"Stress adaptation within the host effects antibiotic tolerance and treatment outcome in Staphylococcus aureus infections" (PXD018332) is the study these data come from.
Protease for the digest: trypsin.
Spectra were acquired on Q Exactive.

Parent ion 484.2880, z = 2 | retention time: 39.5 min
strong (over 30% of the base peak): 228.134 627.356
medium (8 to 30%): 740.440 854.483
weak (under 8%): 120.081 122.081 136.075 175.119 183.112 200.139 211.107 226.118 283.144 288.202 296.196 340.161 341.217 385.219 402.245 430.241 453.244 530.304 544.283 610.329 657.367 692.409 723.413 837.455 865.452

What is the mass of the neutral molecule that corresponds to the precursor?
By the relation M = (m/z − 1.00728) × 2, M is 966.561 Da.

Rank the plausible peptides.
INIPQNLR - 99%

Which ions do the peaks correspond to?
175.12 = y1, 288.20 = y2, 402.25 = y3, 530.30 = y4, 627.36 = y5, 740.44 = y6, 854.48 = y7, 228.13 = b2, 341.22 = b3, 385.22 = y3-NH3, 610.33 = y5-NH3, 723.41 = y6-NH3, 837.46 = y7-NH3, 211.11 = b2-NH3, 200.14 = a2, 226.12 = int PQ, 340.16 = int PQN, 453.24 = int NIPQ

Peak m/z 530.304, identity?
The peak at m/z 530.304 is assigned to y4, which represents the last 4 residues (QNLR), charge 1+.